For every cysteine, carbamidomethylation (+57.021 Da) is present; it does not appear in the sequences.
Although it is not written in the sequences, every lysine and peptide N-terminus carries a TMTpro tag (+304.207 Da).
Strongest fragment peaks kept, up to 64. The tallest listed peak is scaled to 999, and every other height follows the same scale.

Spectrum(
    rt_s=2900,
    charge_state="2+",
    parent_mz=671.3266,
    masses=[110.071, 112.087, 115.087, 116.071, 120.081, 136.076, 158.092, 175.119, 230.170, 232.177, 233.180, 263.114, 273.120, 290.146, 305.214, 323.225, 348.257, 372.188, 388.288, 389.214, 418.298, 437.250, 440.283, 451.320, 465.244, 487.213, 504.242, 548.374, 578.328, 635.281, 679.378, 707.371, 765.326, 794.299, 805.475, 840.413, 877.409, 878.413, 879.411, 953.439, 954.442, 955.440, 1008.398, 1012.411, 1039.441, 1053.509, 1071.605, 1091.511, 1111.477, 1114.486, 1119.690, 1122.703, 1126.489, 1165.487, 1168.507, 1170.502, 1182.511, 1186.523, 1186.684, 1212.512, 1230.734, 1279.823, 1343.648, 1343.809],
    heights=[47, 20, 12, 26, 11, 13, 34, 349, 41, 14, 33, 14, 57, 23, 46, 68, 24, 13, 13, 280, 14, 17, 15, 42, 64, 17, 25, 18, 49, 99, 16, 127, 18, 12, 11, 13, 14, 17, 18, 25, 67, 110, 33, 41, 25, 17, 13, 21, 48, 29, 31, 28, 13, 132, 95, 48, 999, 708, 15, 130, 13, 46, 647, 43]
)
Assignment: CLEMDVDR
Posterior probability: 99%
Elemental formula: C48[13C]7H93N13[15N]2O19S2
Precursor error: -0.2 ppm
Intensity explained: 25%
Cleavages seen: 7 of 7
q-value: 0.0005
Taxon: Rattus norvegicus
Measured neutral mass: 1340.639 Da
Fragment assignments: 112.087 = imm. R-17 | 158.092 = y1-17 | 175.119 = y1 | 273.120 = y2-17 | 290.146 = y2 | 305.214 = tag ion | 372.188 = y3-17 | 389.214 = y3 | 437.250 = a1 | 465.244 = b1 | 487.213 = y4-17 | 504.242 = y4 | 578.328 = b2 | 635.281 = y5 | 679.378 = a3 | 707.371 = b3 | 877.409 = y7 | 953.439 = b5

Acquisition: Species of origin: Rattus norvegicus. Sample details: material: hippocampus; time: aged (70 weeks old at start); tmt mix: ethanol gavage and water gavage rats; fraction: 13. The peptides come from proteins digested with trypsin. MS/MS acquired on Q Exactive HF.